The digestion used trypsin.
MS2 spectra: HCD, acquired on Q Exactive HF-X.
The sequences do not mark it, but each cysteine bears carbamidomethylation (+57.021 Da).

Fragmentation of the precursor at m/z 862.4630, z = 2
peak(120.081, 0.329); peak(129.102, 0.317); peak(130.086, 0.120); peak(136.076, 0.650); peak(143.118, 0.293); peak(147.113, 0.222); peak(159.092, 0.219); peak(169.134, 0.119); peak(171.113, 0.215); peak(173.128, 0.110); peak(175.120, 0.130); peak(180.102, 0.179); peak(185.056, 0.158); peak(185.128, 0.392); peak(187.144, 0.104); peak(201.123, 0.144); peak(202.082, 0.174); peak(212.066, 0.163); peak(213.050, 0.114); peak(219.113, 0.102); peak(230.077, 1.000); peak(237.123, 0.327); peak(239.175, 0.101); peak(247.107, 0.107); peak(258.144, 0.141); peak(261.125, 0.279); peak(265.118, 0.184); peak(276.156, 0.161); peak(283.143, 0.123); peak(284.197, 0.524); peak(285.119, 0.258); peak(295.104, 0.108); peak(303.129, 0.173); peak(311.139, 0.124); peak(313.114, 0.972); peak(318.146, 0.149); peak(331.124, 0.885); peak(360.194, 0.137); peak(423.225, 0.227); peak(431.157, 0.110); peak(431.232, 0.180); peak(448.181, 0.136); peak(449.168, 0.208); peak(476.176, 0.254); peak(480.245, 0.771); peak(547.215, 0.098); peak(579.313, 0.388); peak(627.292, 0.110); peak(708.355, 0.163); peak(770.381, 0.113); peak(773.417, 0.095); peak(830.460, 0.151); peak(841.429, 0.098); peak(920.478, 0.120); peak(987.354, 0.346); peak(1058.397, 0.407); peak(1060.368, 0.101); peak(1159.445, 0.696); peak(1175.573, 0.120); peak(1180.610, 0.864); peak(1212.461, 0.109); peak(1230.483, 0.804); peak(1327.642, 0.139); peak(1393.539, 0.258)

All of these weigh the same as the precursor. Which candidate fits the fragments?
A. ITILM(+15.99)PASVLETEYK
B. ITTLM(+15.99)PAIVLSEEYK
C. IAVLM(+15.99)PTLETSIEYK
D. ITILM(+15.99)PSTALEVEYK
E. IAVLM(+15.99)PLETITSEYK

The answer is E, IAVLM(+15.99)PLETITSEYK. The b and y ions that match come to 1 for A, 1 for B, 5 for C, 1 for D and 7 for E.

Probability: 0.90
Other candidates: IAVLM(+15.99)PLETITSYEK (confidence 0.05)
Labelled peaks for the first candidate: y1 = 147.113, y5 = 627.292, y7 = 841.429, y10 = 1180.610, y11 = 1327.642, b2 = 185.128, b3 = 284.197, y1-H2O = 129.102, y1-NH3 = 130.086, precursor-CH4SO^2+ = 830.460, Imm-Y = 136.076